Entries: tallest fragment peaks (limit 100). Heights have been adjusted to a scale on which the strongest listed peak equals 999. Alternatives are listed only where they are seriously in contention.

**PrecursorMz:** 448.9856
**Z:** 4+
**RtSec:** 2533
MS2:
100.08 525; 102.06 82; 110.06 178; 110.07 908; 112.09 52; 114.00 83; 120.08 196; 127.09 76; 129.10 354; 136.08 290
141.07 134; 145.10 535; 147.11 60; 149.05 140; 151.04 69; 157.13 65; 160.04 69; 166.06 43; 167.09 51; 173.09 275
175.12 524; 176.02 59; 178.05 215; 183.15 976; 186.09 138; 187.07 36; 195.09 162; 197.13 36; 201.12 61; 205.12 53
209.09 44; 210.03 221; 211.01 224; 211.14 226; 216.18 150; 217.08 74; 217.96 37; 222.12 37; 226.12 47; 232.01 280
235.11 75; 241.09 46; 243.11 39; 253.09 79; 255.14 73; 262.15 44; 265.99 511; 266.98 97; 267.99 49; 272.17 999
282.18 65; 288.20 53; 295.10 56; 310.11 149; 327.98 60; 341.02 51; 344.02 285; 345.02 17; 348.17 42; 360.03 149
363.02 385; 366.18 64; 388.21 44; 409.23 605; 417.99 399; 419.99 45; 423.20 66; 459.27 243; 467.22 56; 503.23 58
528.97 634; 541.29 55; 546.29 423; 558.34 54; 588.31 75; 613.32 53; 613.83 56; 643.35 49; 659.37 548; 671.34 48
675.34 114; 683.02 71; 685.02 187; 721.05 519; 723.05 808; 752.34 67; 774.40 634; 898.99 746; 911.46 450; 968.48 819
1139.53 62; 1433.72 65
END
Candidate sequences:
1. ATPIANGSLGHDIHHPR (prob. 0.99)
Monoisotopic mass: 1791.9129 Da
Matched intensity: 39%
Bonds covered: 11 of 16
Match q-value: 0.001
Precursor neutral mass: 1791.913 Da
Peptide ends: one end was not made by the enzyme
Peak assignments: y1 = 175.12; y2 = 272.17; y3 = 409.23; y3^2 = 205.12; y4 = 546.29; y5 = 659.37; y6 = 774.40; y7 = 911.46; y8 = 968.48; y9^2 = 541.29; y11^2 = 613.32; b2 = 173.09; y2-NH3 = 255.14; a2 = 145.10; int(ANG) = 243.11; int(PIA) = 282.18; int(GHD) = 310.11; int(HDI) = 366.18; int(IHH) = 388.21; int(LGHD) = 423.20; immonium H = 110.07; immonium R-NH3 = 112.09

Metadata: Peptides were produced with trypsin as the protease. Instrument: Q Exactive HF.